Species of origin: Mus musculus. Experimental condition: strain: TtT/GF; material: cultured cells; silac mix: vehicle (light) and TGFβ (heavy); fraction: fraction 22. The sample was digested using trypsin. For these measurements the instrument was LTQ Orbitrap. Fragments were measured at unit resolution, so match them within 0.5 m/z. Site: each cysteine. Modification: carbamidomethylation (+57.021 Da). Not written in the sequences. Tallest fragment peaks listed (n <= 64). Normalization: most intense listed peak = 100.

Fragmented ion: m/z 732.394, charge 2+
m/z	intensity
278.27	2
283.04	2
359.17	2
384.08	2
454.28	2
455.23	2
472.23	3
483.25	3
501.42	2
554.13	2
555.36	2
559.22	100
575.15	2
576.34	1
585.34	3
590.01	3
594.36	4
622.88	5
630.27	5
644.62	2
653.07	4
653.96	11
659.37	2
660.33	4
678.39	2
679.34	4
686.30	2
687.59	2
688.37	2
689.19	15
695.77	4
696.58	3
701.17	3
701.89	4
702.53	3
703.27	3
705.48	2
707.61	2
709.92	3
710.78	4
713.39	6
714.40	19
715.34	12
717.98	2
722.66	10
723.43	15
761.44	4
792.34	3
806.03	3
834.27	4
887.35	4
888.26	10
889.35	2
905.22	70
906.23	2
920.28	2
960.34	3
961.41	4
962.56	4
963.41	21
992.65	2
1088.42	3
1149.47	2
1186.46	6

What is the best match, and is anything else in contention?
LYVAQQMAPPSPR[Label:13C(6)] - 99%

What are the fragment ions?
ion	m/z
y5	559.22
y11++	594.36
y6	630.27
b6	703.27
precursor-H2O++	723.43
y7	761.44
b7	834.27
b8-H2O	887.35
b8-NH3	888.26
b8	905.22
b8 iso1	906.23
y10	1088.42
b11	1186.46

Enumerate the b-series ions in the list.
b6, b7, b8 and b11.

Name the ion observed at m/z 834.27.
The peak at m/z 834.27 comes from b7, that is, the first 7 residues (LYVAQQM), charge 1+.